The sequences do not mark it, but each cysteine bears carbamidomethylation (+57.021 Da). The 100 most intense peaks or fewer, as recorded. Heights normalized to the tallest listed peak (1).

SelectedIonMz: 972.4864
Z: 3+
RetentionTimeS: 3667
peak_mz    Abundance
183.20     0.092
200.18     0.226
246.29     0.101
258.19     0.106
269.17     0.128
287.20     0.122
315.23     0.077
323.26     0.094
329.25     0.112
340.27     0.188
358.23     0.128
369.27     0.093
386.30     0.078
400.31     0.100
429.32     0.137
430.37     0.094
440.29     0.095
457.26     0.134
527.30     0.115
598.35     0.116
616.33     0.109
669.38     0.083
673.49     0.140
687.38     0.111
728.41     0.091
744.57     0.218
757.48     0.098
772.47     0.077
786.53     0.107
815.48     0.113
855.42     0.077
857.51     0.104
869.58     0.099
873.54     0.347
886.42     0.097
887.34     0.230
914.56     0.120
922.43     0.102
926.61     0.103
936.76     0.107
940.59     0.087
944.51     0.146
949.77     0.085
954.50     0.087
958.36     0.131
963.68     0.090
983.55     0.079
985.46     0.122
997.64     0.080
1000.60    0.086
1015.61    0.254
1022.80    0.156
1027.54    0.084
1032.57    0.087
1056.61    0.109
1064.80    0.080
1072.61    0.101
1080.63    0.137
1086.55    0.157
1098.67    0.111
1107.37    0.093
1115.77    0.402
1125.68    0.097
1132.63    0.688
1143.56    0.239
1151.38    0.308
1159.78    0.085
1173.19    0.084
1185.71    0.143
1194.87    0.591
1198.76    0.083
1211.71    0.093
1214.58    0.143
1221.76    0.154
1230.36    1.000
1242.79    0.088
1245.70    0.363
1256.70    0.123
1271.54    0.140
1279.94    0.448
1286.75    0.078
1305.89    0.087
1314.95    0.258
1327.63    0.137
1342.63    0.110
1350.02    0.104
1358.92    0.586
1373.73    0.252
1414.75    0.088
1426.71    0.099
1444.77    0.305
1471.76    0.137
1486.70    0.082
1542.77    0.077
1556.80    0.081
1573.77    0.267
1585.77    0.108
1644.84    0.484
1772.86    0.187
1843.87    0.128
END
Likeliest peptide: AQSAVASAADEAAKAEAQICVEANEAIVK
Estimated confidence: secure
Modifications: only the fixed ones
Calculated monoisotopic mass: 2914.4342 Da
Error: +1.1 ppm
Explained intensity: 63%
Cleavages seen: 23 of 28
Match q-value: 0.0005
Taxon: Pogona vitticeps
Stretches of unproven order: A1-Q2, C20-V21, N24-E25, A26-I27, V28-K29
Peak annotations: 200.18 b2, 246.29 y2, 269.17 b3-H2O, 287.20 b3, 340.27 b4-H2O, 358.23 b4, 429.32 a5, 430.37 y4, 440.29 b5-NH3, 457.26 b5, 598.35 b7-NH3, 669.38 b8-NH3, 673.49 y6, 687.38 y12^2+, 744.57 y7, 757.48 b9, 873.54 y8, 887.34 y16^2+, 922.43 y17^2+, 958.36 y18^2+, 963.68 b20-H2O^2+, 983.55 b11-H2O, 1022.80 y19^2+, 1072.61 b12, 1086.55 b22^2+, 1115.77 y21^2+, 1132.63 y10, 1143.56 b13, 1151.38 y22^2+, 1194.87 y23^2+, 1230.36 y24^2+, 1245.70 y11, 1279.94 y25^2+, 1342.63 b15, 1358.92 y27^2+, 1373.73 y12, 1444.77 y13, 1471.76 b16, 1542.77 b17, 1556.80 y14-NH3, 1573.77 y14, 1644.84 y15, 1772.86 y16, 1843.87 y17

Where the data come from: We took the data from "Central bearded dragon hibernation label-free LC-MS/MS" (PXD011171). The sample analysed here came from Pogona vitticeps. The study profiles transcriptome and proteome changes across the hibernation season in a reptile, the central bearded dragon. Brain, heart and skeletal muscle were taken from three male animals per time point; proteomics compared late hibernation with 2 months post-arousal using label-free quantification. Digested with trypsin. Data were collected on Orbitrap Fusion Lumos. MS2 resolution: low (0.5 m/z tolerance).